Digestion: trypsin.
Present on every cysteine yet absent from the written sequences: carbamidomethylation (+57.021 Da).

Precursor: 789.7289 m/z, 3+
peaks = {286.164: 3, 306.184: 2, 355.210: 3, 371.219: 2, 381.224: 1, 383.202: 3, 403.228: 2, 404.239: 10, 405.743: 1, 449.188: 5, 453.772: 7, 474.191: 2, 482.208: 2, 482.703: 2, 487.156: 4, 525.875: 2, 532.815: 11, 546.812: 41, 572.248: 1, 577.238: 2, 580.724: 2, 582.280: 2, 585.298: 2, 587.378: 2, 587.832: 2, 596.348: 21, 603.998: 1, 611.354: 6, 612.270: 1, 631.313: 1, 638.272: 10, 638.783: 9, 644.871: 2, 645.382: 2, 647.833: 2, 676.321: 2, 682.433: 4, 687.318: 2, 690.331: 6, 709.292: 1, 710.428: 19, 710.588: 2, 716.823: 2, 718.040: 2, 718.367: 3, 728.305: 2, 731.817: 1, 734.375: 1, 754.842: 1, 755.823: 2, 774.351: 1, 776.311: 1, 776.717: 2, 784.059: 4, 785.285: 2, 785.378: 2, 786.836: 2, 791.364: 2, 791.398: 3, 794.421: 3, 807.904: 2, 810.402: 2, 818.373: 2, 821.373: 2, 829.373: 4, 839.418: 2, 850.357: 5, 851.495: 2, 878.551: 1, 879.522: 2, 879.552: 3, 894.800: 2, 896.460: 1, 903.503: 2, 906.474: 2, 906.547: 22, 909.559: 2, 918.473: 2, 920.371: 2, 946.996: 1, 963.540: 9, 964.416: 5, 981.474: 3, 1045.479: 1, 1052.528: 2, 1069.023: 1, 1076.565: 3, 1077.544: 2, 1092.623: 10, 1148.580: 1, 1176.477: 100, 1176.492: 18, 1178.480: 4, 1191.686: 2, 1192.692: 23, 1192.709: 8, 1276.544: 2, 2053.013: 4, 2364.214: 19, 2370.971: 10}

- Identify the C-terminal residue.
  Arginine, symbol R.

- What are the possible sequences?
  RGIAVNVPVWVPDNCIQCNR (prob. 0.99)

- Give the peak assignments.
  306.184: b_6(2+), 381.224: b_4-NH3, 383.202: PVW internal, 404.239: b_8(2+), 449.188: y_3, 453.772: b_9(2+), 474.191: y_7-NH3(2+), 482.703: y_7(2+), 487.156: PDNC internal, 546.812: b_10(2+), 577.238: y_4, 587.832: b_11-NH3(2+), 596.348: b_11(2+), 611.354: b_6, 638.272: y_10(2+), 644.871: b_12(2+), 682.433: a_7, 690.331: y_5, 710.428: b_7, 784.059: precursor-NH3(3+), 829.373: y_13(2+), 839.418: b_15(2+), 850.357: y_6, 878.551: a_9, 906.547: b_9, 964.416: y_7, 1069.023: y_18-NH3(2+), 1077.544: y_18(2+), 1092.623: b_10, 1176.492: y_9, 1191.686: b_11

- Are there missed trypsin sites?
  Uncut after R1; total 1.

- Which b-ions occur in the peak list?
  b6, b7, b8, b9, b10, b11, b12 and b15.

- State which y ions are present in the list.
  y3, y4, y5, y6, y7, y9, y10, y13 and y18.